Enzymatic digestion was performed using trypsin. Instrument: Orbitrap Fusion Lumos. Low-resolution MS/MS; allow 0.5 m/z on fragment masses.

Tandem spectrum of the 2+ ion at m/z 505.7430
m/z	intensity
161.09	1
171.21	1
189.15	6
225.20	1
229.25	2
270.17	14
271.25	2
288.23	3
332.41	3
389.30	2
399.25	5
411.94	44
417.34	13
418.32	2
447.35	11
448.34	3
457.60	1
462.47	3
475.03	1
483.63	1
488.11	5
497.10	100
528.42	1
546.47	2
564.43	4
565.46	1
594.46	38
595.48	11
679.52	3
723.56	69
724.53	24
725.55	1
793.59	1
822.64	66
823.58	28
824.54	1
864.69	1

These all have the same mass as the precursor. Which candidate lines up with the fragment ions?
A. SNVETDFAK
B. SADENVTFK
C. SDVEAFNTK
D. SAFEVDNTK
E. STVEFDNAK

Option E, STVEFDNAK. Match counts for b and y ions: 3 for A, 2 for B, 2 for C, 3 for D and 14 for E.

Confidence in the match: near certain
Peak assignments:
mz,ion
189.15,b2+
270.17,b3-H2O+
288.23,b3+
332.41,y3+
399.25,b4-H2O+
411.94,y7++
417.34,b4+
418.32,b4+ M+1
447.35,y4+
448.34,y4+ M+1
462.47,y8++
497.10,p-H2O++
546.47,b5-H2O+
564.43,b5+
565.46,b5+ M+1
594.46,y5+
595.48,y5+ M+1
679.52,b6+
723.56,y6+
724.53,y6+ M+1
822.64,y7+
823.58,y7+ M+1